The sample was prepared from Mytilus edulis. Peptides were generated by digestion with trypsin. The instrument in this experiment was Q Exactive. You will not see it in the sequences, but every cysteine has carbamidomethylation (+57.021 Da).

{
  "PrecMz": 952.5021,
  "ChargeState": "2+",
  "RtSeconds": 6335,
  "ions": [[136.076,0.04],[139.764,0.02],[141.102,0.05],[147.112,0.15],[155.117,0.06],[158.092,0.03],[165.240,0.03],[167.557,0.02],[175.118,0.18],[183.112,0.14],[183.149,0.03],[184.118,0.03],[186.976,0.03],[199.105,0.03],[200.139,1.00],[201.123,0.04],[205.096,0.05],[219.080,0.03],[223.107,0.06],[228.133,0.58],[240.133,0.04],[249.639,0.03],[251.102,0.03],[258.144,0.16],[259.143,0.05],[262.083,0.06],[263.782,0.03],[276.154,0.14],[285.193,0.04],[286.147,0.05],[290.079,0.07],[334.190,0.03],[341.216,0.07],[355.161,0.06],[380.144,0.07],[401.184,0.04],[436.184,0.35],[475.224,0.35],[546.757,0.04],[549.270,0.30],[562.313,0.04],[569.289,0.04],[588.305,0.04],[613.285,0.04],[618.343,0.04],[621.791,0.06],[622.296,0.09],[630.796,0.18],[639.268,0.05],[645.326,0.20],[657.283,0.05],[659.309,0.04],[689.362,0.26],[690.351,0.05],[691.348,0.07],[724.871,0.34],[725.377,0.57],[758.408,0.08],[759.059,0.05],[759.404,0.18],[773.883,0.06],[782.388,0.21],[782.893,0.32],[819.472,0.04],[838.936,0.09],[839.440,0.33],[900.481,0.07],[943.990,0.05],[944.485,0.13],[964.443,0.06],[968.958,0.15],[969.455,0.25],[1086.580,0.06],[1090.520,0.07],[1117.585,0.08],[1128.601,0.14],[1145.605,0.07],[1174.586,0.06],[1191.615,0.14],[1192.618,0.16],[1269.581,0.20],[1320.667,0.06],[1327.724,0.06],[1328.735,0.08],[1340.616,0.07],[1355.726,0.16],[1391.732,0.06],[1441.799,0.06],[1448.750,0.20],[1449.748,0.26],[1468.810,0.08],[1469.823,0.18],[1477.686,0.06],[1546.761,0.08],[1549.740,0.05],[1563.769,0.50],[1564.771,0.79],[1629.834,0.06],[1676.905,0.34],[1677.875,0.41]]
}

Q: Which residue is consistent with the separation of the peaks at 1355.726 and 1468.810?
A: The spacing of 113.084 matches leucine or isoleucine (L/I), whose residue mass is 113.084.

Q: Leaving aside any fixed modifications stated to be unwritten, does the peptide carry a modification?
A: Yes, the peptide has deamidation on N4.

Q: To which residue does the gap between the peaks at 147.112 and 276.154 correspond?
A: The residue matching the gap of 129.042 is glutamate (E), residue mass 129.043.

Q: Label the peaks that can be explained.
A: 147.112: y1+, 200.139: a2+, 228.133: b2+, 258.144: y2-H2O+, 276.154: y2+, 341.216: b3+, 436.184: y3+, 549.270: y4+, 645.326: y5-NH3+, 759.404: y6+, 773.883: y13-NH3++, 782.388: y13++, 782.893: y13++ M+1, 838.936: y14++, 943.990: prec-NH3++, 1174.586: y9-NH3+, 1191.615: y9+, 1192.618: y9+ M+1, 1327.724: a12+, 1328.735: a12+ M+1, 1355.726: b12+, 1391.732: y11+, 1448.750: y12+, 1449.748: y12+ M+1, 1468.810: b13+, 1546.761: y13-NH3+, 1563.769: y13+, 1564.771: y13+ M+1

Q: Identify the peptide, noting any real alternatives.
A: NILN(deam)GTVFREPILCEK
Confidence: 0.99

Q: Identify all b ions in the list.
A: b2, b3, b12 and b13.

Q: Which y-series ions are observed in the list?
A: y1, y2, y3, y4, y6, y9, y11, y12, y13 and y14.